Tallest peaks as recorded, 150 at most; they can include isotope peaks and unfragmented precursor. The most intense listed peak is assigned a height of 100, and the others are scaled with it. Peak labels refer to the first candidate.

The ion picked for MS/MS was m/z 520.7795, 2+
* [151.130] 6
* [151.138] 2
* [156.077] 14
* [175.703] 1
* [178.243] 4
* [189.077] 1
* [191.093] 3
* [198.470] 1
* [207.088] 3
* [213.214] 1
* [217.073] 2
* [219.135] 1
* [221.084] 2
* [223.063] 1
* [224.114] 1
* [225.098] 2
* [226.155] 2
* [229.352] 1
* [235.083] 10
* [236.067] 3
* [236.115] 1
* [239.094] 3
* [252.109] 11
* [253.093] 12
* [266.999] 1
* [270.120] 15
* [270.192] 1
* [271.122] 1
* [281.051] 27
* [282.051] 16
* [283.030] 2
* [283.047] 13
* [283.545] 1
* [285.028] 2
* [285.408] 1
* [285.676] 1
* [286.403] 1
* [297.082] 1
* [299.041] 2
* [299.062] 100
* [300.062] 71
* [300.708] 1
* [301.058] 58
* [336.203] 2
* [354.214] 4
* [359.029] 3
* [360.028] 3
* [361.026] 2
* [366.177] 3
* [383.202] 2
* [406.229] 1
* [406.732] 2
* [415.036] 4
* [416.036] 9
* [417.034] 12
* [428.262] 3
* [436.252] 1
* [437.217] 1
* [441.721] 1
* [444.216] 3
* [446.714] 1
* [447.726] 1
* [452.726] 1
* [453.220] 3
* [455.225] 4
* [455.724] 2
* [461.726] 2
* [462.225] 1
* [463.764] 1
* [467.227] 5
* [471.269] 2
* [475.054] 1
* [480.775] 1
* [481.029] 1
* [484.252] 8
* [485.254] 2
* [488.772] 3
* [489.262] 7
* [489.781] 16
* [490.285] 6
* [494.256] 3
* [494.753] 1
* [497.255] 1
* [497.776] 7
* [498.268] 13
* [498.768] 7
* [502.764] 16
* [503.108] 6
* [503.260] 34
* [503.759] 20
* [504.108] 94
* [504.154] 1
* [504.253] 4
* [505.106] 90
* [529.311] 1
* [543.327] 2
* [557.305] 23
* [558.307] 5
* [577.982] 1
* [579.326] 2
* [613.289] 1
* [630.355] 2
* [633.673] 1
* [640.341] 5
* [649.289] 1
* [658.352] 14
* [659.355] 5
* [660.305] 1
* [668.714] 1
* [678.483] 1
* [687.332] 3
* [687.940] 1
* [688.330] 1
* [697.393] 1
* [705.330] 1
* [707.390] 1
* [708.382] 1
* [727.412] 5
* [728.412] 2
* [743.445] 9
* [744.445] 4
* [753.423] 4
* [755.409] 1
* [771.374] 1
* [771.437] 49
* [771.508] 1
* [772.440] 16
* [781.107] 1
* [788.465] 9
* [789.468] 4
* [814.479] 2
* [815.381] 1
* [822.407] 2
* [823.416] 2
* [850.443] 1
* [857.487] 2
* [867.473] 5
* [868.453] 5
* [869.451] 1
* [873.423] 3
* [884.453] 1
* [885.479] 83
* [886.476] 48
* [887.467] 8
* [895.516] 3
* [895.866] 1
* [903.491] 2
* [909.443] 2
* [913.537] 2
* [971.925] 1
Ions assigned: b8 885.48, b7 771.44, b8 isotope 886.48, b5 557.31, b7 isotope 772.44, y2 270.12, b6 658.35, y1 156.08, y2-NH3 253.09, y2-H2O 252.11, a7 743.45, y4 484.25, b5 isotope 558.31, b6-H2O 640.34, y4-NH3 467.23, b6 isotope 659.36, b8-NH3 868.45, b8-H2O 867.47, a7 isotope 744.45, b7-H2O 753.42, y3-NH3 366.18, b4 428.26, y4 isotope 485.25, y3 383.20, a8 857.49, a6 630.36, y8 884.45, a5 529.31, b2 270.19, y5 613.29, b8-NH3 isotope 869.45, y2 isotope 271.12
First choice: RLSAETINH - 99%
Mass error: +3.3 ppm
Cleavages seen: 7 of 8
Protein's organism: Homo sapiens
Residues the ladder does not order: S3-A4

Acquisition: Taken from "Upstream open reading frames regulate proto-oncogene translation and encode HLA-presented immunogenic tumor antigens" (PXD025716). Sample from Homo sapiens. The sample: material: CD34-enriched hematopoietic progenitor cells from mobilized blood; clinical group: benign (no hematological malignancy); extract: HLA class I peptides (W6/32 immunoaffinity); method: nano-LC-MS/MS, Orbitrap Fusion Lumos, CID, positive. No enzymatic digestion preceded the measurement of these peptides. Fragmentation: CID.